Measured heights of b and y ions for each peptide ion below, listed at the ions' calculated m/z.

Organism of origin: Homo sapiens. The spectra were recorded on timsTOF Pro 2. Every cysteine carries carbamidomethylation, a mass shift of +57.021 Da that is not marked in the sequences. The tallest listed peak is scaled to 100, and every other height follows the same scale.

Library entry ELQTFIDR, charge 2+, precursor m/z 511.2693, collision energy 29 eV
243.1339 7 b2
290.1459 19 y2
371.1925 8 b3
403.2299 15 y3
472.2402 12 b4
550.2984 49 y4
619.3086 11 b5
651.3461 100 y5
779.4046 44 y6
892.4887 14 y7

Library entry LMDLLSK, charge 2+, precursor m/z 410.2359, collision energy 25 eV
234.1448 12 y2
245.1318 7 b2
347.2289 30 y3
360.1588 12 b3
473.2428 6 b4
575.3399 100 y5
586.3269 5 b5
673.3589 1 b6
706.3804 63 y6

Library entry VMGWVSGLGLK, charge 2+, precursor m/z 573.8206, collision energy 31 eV
231.1162 27 b2
288.1376 14 b3
317.2183 43 y3
474.2169 37 b4
487.3239 16 y5
573.2853 39 b5
574.3559 39 y6
660.3174 26 b6
673.4243 78 y7
830.4229 28 b8
859.5036 97 y8
887.4444 34 b9
916.5251 100 y9
1000.5284 18 b10
1047.5656 39 y10

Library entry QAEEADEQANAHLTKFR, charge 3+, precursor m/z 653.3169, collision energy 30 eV
401.2401 38 y6++
529.2987 62 y9++
551.3300 46 y4
593.3280 64 y10++
657.8493 45 y11++
664.4141 66 y5
715.3628 100 y12++
750.8813 64 y13++
801.4730 55 y6
815.4026 40 y14++
879.9239 52 y15++
915.4424 43 y16++
1057.5901 18 y9

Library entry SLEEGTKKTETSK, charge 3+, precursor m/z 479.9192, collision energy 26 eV
283.1450 42 y5++
335.1925 20 y3
347.1925 20 y6++
464.2351 15 y4
490.2746 19 y9++
552.2826 17 b10++
554.7958 42 y10++
565.2828 13 y5
602.8064 16 b11++
619.3171 100 y11++
675.8592 35 y12++
693.3777 18 y6
745.3727 3 b7
821.4727 14 y7
873.4677 25 b8
922.5204 3 y8
979.5419 12 y9

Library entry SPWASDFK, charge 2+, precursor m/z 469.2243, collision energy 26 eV
294.1812 25 y2
371.1714 13 b3
409.2082 8 y3
442.2085 9 b4
496.2402 21 y4
567.2773 50 y5
644.2675 6 b6
753.3566 100 y6
791.3359 7 b7
850.4094 13 y7

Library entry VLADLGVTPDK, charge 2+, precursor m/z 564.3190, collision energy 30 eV
213.1598 26 b2
284.1969 18 b3
359.1925 15 y3
399.2238 32 b4
460.2402 24 y4
512.3079 3 b5
559.3086 28 y5
569.3293 10 b6
616.3301 62 y6
668.3978 15 b7
729.4141 14 y7
769.4454 9 b8
844.4411 64 y8
915.4782 100 y9
1028.5623 22 y10